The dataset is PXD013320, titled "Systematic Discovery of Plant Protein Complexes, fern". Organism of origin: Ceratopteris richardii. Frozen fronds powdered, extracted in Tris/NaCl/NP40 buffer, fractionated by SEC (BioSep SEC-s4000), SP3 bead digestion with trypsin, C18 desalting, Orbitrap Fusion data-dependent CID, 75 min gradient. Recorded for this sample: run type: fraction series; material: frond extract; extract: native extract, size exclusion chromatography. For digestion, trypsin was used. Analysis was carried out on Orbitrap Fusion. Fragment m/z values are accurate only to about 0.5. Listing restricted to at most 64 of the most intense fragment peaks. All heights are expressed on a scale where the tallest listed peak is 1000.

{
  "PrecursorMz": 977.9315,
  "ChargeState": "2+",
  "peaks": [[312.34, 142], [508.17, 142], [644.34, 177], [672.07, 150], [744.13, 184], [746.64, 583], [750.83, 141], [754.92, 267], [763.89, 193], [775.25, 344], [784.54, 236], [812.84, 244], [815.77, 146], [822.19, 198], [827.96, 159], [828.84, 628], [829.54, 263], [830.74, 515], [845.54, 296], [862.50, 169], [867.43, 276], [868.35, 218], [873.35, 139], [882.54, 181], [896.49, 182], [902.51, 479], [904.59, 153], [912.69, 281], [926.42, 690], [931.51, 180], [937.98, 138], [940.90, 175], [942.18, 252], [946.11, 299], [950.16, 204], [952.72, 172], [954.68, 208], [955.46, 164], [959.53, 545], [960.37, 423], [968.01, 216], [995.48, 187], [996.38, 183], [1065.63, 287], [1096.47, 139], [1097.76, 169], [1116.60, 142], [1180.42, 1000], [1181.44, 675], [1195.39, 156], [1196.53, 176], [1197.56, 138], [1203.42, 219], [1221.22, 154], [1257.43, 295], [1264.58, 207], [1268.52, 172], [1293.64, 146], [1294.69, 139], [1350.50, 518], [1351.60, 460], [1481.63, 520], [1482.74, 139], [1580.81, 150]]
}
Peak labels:
ion	m/z
b7-H2O	644.34
b8	775.25
y7	845.54
y8	902.51
y9	1065.63
y10	1180.42
y10 13C	1181.44
b12	1257.43
y11	1293.64
y11 13C	1294.69
y12	1350.50
y12 13C	1351.60
y13	1481.63
y13 13C	1482.74
y14	1580.81
Ranking:
1. STGEVMGIDYGFDM[Oxidation]AFAK, 99%
Modifications: oxidation on M14 | Elemental formula: C86H127N19O29S2 | Calculated mass: 1953.8489 Da | Mass error: -0.2 ppm | Explained intensity: 33% | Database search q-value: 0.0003 | From protein: Carbamoyl phosphate synthase arginine-specific large chain, chloroplastic (KP509_04G106800, A0A8T2V0C5) | Measured neutral mass: 1953.848 Da